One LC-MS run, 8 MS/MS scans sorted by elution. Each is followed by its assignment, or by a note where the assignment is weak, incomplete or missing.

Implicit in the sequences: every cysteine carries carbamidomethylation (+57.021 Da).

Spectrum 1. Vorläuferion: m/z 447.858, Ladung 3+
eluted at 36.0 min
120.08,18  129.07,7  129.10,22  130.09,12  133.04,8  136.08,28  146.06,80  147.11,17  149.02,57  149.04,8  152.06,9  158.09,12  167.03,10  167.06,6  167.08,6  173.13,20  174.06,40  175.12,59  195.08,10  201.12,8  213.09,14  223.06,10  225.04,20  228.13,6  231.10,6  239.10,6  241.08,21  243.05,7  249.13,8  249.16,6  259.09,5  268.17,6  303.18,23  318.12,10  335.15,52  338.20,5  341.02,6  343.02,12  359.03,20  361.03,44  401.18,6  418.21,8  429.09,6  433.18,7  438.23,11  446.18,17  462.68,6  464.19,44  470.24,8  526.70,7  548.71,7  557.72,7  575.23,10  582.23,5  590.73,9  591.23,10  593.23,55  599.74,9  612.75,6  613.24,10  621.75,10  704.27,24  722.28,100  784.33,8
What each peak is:
- y1 +R, 175.12
- y3 +GA, 303.18
- y4 +D, 418.21
- y10²⁺, 557.72
- y11²⁺ +Q, 621.75
- b2 +VQ, 228.13
- y1-NH3, 158.09
- y4-NH3, 401.18
- y10-H2O²⁺, 548.71
- y11-H2O²⁺, 612.75
- y11-NH3²⁺, 613.24
Proposed peptide: VQEGETIEDGAR, carrying a calcium ion in place of two protons (+37.947 Da) at an undetermined site
Conf.: 40%

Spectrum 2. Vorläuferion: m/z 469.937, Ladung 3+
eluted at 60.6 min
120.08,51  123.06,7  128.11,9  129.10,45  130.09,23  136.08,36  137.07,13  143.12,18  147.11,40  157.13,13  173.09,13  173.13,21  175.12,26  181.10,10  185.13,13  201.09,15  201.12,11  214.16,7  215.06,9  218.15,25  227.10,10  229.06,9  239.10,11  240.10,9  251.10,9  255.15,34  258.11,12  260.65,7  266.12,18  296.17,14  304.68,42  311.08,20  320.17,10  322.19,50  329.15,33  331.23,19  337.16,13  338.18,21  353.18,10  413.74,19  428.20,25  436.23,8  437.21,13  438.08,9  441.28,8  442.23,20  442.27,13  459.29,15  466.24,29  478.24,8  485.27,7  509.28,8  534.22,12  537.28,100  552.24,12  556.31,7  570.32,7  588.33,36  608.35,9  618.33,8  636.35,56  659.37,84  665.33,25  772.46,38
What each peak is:
- y1 +K, 147.11
- y2 +A, 218.15
- y3 +L, 331.23
- y4 +Q, 459.29
- y5 +E, 588.33
- y6 +A, 659.37
- y7 +I, 772.46
- b2 +SI, 201.12
- b3 +H, 338.18
- b4 +Q, 466.24
- b5 +A, 537.28
- b6 +V, 636.35
- y1-H2O, 129.10
- y1-NH3, 130.09
- y4-H2O, 441.28
- y4-NH3, 442.27
- y5-H2O, 570.32
- b3-H2O, 320.17
- b6-H2O, 618.33
- a2, 173.13
- a5, 509.28
- a6, 608.35
- int IA-CO, 157.13
- int AE-CO, 173.09
- int IA, 185.13
- int AE, 201.09
- int EQ-H2O, 240.10
- int EQ, 258.11
- int HQ, 266.12
- int AEQ, 329.15
- int HQA, 337.16
- int HQAV, 436.23
- int IAEQ, 442.23
Proposed peptide: SIHQAVIAEQLAK
Conf.: 99%
Share of listed intensity explained: 60%
Cleavages seen: 11 of 12
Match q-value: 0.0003
Protein: Conserved oligomeric Golgi complex subunit 5 (COG5, Q9UP83)
Species: Homo sapiens
Order taken from the database: S1-I2

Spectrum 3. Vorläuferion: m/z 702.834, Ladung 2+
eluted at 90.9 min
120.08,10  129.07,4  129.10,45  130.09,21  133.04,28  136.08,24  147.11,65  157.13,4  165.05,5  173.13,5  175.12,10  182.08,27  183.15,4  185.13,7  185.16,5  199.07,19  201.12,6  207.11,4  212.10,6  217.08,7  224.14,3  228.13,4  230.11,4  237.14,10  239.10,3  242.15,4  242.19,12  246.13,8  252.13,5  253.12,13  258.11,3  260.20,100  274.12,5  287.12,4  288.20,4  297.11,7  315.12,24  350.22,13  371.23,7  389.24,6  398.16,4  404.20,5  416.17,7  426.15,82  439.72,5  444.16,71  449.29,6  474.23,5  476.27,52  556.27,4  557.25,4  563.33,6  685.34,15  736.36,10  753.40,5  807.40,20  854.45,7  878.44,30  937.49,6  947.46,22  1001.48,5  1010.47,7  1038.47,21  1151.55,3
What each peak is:
- y1 +R, 175.12
- y5, 563.33
- y6 +W[Trp->Kynurenin], 753.40
- y7 +T, 854.45
- y8 +M[Oxidation], 1001.48
- y8-CH4SO, 937.49
- y9-H2O²⁺, 556.27
- b3-H2O, 258.11
- immonium F, 120.08
Proposed peptide: SSTQM[Oxidation]TW[Trp->Kynurenin]GALFR
Conf.: 40%
Other possibilities: LARGESYTCGYK 15%
The fragments do not clearly separate these candidates.

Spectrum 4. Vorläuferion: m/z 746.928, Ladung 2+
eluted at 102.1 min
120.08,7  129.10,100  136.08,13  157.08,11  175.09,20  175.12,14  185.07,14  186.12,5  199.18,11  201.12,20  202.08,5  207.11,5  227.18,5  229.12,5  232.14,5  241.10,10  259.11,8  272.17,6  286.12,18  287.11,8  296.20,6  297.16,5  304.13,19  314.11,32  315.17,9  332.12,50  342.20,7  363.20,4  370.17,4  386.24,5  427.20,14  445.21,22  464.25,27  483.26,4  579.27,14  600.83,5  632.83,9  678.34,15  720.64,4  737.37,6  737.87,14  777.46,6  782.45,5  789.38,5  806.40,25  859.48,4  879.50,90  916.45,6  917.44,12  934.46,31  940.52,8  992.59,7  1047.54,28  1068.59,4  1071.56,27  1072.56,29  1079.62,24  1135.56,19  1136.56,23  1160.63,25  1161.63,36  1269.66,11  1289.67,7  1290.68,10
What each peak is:
- y1 +R, 175.12
- y2 +P, 272.17
- y8, 782.45
- y9 +P, 879.50
- y10 +L, 992.59
- y11 +S, 1079.62
- b2 +LS, 201.12
- b3 +N, 315.17
- b3-H2O, 297.16
- b5-H2O, 483.26
Proposed peptide: LSNVSLPGPGLSVPR
Conf.: 99%
Share of listed intensity explained: 18%
Cleavages seen: 8 of 14
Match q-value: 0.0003
Protein: Serine/threonine-protein kinase D3 (PRKD3, O94806)
Species: Homo sapiens
Order taken from the database: L1-S2, G8-V13

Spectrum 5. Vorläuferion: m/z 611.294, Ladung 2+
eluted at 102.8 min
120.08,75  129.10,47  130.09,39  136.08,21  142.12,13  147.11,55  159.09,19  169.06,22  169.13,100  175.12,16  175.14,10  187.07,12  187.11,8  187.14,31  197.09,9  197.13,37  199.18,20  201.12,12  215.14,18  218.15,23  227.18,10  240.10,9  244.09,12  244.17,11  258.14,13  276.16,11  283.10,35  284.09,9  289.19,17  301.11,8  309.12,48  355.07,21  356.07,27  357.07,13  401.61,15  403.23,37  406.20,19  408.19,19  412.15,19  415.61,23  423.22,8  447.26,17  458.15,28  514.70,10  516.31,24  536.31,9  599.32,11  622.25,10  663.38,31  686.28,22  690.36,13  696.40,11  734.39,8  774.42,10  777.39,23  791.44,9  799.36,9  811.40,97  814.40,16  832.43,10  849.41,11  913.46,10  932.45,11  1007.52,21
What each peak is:
- y1 +K, 147.11
- y2 +E, 276.16
- y3 +F, 423.22
- y4 +L, 536.31
- y6 +YD, 814.40
- y7 +V, 913.46
- b2 +[Acetyl]-EH, 309.12
- b3 +V, 408.19
- b5 +YD, 686.28
- b6 +L, 799.36
- y1-H2O, 129.10
- y1-NH3, 130.09
- y2-H2O, 258.14
- immonium F, 120.08
- immonium Y, 136.08
Proposed peptide: [Acetyl]-EHVYDLFEK
Conf.: 85%
Share of listed intensity explained: 29%
Cleavages seen: 6 of 8
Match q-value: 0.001
Protein: Spliceosome associated factor 3, U4/U6 recycling protein (SART3, Q15020)
Species: Homo sapiens
Order taken from the database: E1-H2, Y4-D5

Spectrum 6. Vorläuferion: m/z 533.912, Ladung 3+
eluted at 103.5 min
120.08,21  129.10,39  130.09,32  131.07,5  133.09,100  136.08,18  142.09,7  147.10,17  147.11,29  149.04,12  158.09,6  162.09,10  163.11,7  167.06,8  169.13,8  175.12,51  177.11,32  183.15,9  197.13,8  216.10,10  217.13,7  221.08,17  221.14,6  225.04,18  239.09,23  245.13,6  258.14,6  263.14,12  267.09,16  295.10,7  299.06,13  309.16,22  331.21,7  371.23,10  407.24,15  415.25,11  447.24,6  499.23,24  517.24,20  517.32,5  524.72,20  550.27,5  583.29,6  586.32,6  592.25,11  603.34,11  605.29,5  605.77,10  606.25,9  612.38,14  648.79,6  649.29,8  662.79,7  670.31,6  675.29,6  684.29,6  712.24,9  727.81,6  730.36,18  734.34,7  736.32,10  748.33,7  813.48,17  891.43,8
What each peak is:
- y1 +K, 147.11
- y9²⁺, 550.27
- y1-H2O, 129.10
- y1-NH3, 130.09
- y2-H2O, 258.14
- y3-H2O, 371.23
- y10-H2O²⁺, 605.29
- y11-NH3²⁺, 670.31
- y12-H2O²⁺, 734.34
- a2, 216.10
- immonium Y, 136.08
Proposed peptide: NEEQGIPLEYLEK with a calcium ion in place of two protons (+37.947 Da) (unlocalised)
Conf.: 40%

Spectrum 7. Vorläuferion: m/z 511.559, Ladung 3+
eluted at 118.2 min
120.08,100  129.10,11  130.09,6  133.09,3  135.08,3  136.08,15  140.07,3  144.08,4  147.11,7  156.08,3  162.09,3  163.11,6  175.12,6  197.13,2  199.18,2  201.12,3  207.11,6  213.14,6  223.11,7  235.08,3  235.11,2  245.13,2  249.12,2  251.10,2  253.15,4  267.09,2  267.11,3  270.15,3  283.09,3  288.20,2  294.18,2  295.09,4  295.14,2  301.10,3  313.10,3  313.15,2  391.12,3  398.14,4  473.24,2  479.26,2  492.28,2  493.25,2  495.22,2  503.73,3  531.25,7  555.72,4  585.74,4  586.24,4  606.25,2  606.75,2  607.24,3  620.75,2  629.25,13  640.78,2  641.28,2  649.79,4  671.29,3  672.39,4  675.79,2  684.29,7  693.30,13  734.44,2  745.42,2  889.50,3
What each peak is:
- y1 +K, 147.11
- y2 +F, 294.18
- y4 +PT, 492.28
- y8²⁺, 503.73
- y10²⁺ +YE, 649.79
- y11²⁺ +S, 693.30
- b2 +FS, 235.11
- y1-H2O, 129.10
- y1-NH3, 130.09
- y8-NH3²⁺, 495.22
- y10-H2O²⁺, 640.78
- y10-NH3²⁺, 641.28
- y11-H2O²⁺, 684.29
- a2, 207.11
- int SY-CO, 223.11
- int FP, 245.13
- int TF, 249.12
- int SY, 251.10
- immonium F, 120.08
- immonium Y, 136.08
Proposed peptide: FSYESELFPTFK with a calcium ion in place of two protons (+37.947 Da); the site is not settled
Conf.: 90%
Protein: Serine/threonine-protein kinase RIO2 (RIOK2, Q9BVS4)
Species: Homo sapiens

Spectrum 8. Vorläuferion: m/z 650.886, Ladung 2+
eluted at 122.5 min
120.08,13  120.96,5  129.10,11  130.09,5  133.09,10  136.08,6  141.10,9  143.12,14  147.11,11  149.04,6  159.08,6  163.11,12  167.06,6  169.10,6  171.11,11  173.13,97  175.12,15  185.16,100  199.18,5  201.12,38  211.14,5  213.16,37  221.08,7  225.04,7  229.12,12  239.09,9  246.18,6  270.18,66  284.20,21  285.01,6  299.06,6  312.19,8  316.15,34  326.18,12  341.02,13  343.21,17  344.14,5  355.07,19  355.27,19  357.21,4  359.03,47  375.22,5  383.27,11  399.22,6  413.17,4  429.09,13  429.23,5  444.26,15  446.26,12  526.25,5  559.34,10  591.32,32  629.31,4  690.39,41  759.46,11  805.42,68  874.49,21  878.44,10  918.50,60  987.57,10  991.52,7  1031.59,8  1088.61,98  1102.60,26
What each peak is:
- y1 +R, 175.12
- y3 +PA, 343.21
- y4 +T, 444.26
- y5 +F, 591.32
- y6 +V, 690.39
- y7 +D, 805.42
- y8 +L, 918.50
- y9 +L, 1031.59
- y10 +G, 1088.61
- b2 +VI, 213.16
- b3 +G, 270.18
- b4 +L, 383.27
- y3-NH3, 326.18
- a2, 185.16
- a4, 355.27
- int PA-CO, 141.10
- int IG-CO, 143.12
- int PA, 169.10
- int IG, 171.11
- int LD-CO, 201.12
- int LD, 229.12
- int IGL, 284.20
- int GLLD, 399.22
- immonium F, 120.08
Proposed peptide: VIGLLDVFTPAR
Conf.: 99%
Share of listed intensity explained: 59%
Cleavages seen: 9 of 11
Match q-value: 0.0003
Protein: Mitogen-activated protein kinase 14 (MAPK14, Q16539)
Species: Homo sapiens
Order taken from the database: V1-I2, P10-A11

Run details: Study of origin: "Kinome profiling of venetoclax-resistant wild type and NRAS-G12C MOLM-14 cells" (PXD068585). The sample material stems from Homo sapiens. Sample details: strain: MOLM-14; material: cells; genotype: NRAS G12C; extract: multiplexed kinase inhibitor bead enrichment. enzyme=trypsin. Spectra were acquired by HCD fragmentation; the instrument was Q Exactive HF.